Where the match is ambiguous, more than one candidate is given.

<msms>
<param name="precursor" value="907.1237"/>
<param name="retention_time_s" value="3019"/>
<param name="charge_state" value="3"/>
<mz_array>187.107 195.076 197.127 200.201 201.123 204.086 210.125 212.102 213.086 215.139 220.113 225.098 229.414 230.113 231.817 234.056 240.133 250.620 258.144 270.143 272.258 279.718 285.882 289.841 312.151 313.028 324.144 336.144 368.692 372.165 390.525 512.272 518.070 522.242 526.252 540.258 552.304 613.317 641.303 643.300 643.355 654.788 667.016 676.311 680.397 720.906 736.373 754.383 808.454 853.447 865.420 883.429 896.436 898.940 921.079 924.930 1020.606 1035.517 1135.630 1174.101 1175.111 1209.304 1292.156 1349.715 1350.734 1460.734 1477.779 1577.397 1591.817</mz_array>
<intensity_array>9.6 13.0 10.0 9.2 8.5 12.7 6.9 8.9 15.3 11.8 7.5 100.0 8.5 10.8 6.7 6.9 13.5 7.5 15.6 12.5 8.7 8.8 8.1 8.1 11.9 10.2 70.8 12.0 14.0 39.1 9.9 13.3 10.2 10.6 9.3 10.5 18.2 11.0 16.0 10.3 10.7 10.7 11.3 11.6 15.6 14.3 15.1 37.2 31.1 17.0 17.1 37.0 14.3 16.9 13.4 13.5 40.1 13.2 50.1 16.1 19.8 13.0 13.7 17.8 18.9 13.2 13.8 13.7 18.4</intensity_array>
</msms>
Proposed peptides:
1) HSFPATLETQEQDVDLVQKYLEK as its M+1 isotope	high
Modified residues: none
Calculated mass: 2717.3548 Da
Protein match: Interstitial collagenase (MMP1, P03956)
Location: 18-40
Explained peaks: 552.304 y4, 680.397 y5 +K, 808.454 y6 +Q, 1020.606 y8 +LV, 1135.630 y9 +D, 1349.715 y11 +DV, 1477.779 y12 +Q, 1174.101 y20 2+, 225.098 b2 +HS, 372.165 b3 +F, 540.258 b5 +PA, 641.303 b6 +T, 754.383 b7 +L, 883.429 b8 +E, 258.144 y2-H2O, 522.242 b5-H2O, 312.151 b6-H2O 2+, 736.373 b7-H2O, 368.692 b7-H2O 2+, 865.420 b8-H2O, 676.311 b12-H2O 2+, 197.127 internal TL-H2O, 212.102 internal TQ-H2O, 215.139 internal TL, 230.113 internal TQ, 270.143 internal PAT, 512.272 internal PATLE, 613.317 internal PATLET

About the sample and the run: The sample is from Homo sapiens. The sample: strain: MDA-MB-231; material: conditioned medium (secretome); method: SILAC, Q Exactive. Note that fragmentation was by HCD.